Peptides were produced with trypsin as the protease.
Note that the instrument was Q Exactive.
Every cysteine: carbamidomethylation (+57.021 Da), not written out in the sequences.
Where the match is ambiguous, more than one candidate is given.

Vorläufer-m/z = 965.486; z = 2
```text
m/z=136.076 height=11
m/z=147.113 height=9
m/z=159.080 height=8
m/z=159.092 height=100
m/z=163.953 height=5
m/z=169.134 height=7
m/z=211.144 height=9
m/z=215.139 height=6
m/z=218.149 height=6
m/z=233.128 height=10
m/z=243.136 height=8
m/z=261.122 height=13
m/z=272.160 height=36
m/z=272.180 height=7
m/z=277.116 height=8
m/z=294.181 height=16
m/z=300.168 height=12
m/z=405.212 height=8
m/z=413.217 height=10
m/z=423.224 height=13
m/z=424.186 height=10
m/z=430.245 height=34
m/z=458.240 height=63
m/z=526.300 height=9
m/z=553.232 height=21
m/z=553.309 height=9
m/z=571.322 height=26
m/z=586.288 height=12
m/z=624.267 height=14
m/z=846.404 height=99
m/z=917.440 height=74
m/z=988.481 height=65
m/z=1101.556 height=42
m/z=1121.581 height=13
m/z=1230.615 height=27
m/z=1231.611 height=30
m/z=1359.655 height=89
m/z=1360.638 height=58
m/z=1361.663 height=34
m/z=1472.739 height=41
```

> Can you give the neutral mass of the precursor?
By the relation M = (m/z − 1.00728) × 2, M is 1928.957 Da.

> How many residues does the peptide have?
Number of residues: 16.

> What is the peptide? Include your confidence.
  TGLWIEELAAPYYEFK [99%]

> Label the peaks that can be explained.
147.113 → y1
294.181 → y2
423.224 → y3
586.288 → y4
846.404 → y6
917.440 → y7
988.481 → y8
1101.556 → y9
1230.615 → y10
1359.655 → y11
1472.739 → y12
272.160 → b3
458.240 → b4
571.322 → b5
405.212 → y3-H2O
553.309 → b5-H2O
430.245 → a4
215.139 → IE-CO internal
233.128 → PY-CO internal
243.136 → IE internal
261.122 → PY internal
277.116 → EF internal
300.168 → LW internal
424.186 → PYY internal
553.232 → PYYE internal
136.076 → Y immonium
159.092 → W immonium
1231.611 → y10 M+1

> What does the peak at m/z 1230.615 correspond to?
The ion at m/z 1230.615 is y10, corresponding to the last 10 residues (ELAAPYYEFK), charge 1+.